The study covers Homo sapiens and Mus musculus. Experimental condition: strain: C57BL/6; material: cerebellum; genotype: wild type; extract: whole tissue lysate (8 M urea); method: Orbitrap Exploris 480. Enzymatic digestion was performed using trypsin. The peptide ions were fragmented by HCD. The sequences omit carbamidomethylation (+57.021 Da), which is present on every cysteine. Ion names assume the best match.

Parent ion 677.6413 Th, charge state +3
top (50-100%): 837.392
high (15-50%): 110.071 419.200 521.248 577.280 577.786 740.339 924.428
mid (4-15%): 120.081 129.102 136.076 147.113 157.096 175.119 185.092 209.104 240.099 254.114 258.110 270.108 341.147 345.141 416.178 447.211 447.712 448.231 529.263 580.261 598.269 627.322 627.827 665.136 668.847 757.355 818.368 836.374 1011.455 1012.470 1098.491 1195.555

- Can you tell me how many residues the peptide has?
  It has 18 residues.

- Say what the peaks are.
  [(136.076, "Y immonium"), (157.096, "internal SP-CO"), (175.119, "y1+"), (185.092, "internal SP"), (240.099, "internal EQ-H2O"), (258.110, "internal EQ"), (270.108, "b3-H2O+"), (345.141, "internal SEQ"), (416.178, "b4+"), (419.200, "y6++"), (448.231, "y3+"), (529.263, "b5+"), (577.280, "y4+"), (598.269, "y10++"), (740.339, "y5+"), (818.368, "b8-H2O+"), (836.374, "b8+"), (837.392, "y6+"), (924.428, "y7+"), (1011.455, "y8+"), (1098.491, "y9+"), (1195.555, "y10+")]

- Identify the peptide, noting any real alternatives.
  ASEQIYGSPSSSPYECLR, 99%

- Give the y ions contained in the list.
  y1, y3, y4, y5, y6, y7, y8, y9 and y10.